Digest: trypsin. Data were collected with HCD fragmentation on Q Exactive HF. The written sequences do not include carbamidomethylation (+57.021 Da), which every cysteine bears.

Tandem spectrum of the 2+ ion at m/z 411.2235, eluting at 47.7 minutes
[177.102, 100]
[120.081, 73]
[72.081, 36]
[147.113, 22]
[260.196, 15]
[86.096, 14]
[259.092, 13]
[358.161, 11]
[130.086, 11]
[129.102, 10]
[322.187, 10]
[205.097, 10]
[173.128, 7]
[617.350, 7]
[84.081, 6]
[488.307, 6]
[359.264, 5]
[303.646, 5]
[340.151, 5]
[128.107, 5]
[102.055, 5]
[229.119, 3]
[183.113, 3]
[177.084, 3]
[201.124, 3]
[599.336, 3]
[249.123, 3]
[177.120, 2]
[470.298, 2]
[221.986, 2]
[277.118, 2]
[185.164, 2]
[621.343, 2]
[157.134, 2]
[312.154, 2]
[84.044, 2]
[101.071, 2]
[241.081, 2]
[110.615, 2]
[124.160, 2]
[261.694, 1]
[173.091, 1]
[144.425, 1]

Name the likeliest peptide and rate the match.
GFEEVIK, 99%

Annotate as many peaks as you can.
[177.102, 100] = a2
[120.081, 73] = F immonium
[72.081, 36] = V immonium
[147.113, 22] = y1
[260.196, 15] = y2
[86.096, 14] = L/I immonium
[259.092, 13] = int EE
[358.161, 11] = int EEV
[130.086, 11] = y1-NH3
[129.102, 10] = y1-H2O
[322.187, 10] = ?
[205.097, 10] = b2
[173.128, 7] = ?
[617.350, 7] = y5
[84.081, 6] = K-NH3 immonium
[488.307, 6] = y4
[359.264, 5] = y3
[303.646, 5] = ?
[340.151, 5] = int EEV-H2O
[128.107, 5] = ?
[102.055, 5] = E immonium
[229.119, 3] = int EV
[183.113, 3] = ?
[177.084, 3] = ?
[201.124, 3] = int EV-CO
[599.336, 3] = y5-H2O
[249.123, 3] = int FE-CO
[177.120, 2] = ?
[470.298, 2] = y4-H2O
[221.986, 2] = ?
[277.118, 2] = int FE
[185.164, 2] = ?
[621.343, 2] = ?
[157.134, 2] = ?
[312.154, 2] = ?
[84.044, 2] = E-H2O immonium
[101.071, 2] = ?
[241.081, 2] = int EE-H2O
[110.615, 2] = ?
[124.160, 2] = ?
[261.694, 1] = ?
[173.091, 1] = ?
[144.425, 1] = ?

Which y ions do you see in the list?
y1, y2, y3, y4 and y5.